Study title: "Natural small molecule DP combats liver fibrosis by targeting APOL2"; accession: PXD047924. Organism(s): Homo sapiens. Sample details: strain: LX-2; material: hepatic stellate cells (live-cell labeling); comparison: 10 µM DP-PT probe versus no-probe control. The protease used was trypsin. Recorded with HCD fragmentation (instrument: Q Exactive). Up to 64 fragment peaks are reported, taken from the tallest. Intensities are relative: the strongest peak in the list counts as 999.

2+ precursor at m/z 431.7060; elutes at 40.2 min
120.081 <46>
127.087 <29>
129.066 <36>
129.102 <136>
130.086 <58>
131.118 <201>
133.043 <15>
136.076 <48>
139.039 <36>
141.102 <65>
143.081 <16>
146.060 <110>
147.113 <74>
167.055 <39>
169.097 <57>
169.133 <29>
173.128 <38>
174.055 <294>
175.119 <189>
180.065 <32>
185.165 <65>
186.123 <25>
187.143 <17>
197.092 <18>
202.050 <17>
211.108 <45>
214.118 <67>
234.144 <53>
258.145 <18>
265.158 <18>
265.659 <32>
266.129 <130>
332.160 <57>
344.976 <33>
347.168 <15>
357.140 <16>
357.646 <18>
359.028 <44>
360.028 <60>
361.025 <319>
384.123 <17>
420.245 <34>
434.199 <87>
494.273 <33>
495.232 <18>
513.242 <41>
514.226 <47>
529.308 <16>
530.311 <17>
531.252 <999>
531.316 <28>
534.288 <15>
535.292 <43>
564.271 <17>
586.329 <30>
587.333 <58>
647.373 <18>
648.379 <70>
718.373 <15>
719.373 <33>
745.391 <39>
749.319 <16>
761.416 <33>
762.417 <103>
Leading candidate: LW[Dioxidation]PSGDR
Probability: 90%
Alternative assignments: none in contention
Formula: C37H55N11O13 | Precursor error: -0.7 ppm | Matched intensity: 36% | Species: Homo sapiens | Order taken from the database: G5-D6
Peak identities: 175.119 [y1]; 347.168 [y3]; 434.199 [y4]; 531.252 [y5]; 266.129 [y5++]; 749.319 [y6]; 332.160 [b2]; 513.242 [y5-H2O]; 514.226 [y5-NH3]; 357.140 [internal PSGD]